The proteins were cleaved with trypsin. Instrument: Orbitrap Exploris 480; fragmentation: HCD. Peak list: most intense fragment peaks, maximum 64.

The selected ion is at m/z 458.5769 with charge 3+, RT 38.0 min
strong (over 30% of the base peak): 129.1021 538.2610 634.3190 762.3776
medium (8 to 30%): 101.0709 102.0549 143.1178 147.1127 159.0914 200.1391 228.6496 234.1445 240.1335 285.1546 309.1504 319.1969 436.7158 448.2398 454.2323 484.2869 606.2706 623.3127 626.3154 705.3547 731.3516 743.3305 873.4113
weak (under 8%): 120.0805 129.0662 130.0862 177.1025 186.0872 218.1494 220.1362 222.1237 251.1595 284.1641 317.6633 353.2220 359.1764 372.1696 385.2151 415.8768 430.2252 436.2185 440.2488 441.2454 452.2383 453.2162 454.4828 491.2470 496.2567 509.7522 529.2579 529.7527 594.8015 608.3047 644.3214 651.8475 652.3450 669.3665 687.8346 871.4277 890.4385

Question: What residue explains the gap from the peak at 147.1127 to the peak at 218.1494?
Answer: The gap equals 71.0367 and corresponds to alanine (A), which has a residue mass of 71.0371.

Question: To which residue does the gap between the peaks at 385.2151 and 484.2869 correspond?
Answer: Here the gap is 99.0718, a match for valine (V) with its residue mass of 99.0684.

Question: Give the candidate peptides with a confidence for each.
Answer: AKQGVQGAWETAK, 0.99

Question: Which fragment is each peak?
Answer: Q immonium (101.0709) | E immonium (102.0549) | y1-18 (129.1021) | y1-17 (130.0862) | y1 (147.1127) | W immonium (159.0914) | b2 (200.1391) | y2 (218.1494) | int(QGV) (285.1546) | y5-17^2 (309.1504) | y5^2 (317.6633) | y3 (319.1969) | b4 (385.2151) | y4-18 (430.2252) | y8-18^2 (436.7158) | y4 (448.2398) | b5 (484.2869) | y5 (634.3190) | y12^2 (651.8475) | b7-17 (652.3450) | b7 (669.3665) | y6 (705.3547) | y7 (762.3776) | y8-17 (873.4113) | y8 (890.4385)
Likely interfering peptide: EKLSEGLGFKHDQESK (4+, m/z 458.74): y2 (234.1445) | y4 (491.2470) | y5 (606.2706) | b6 (644.3214) | y6 (743.3305) | y7 (871.4277)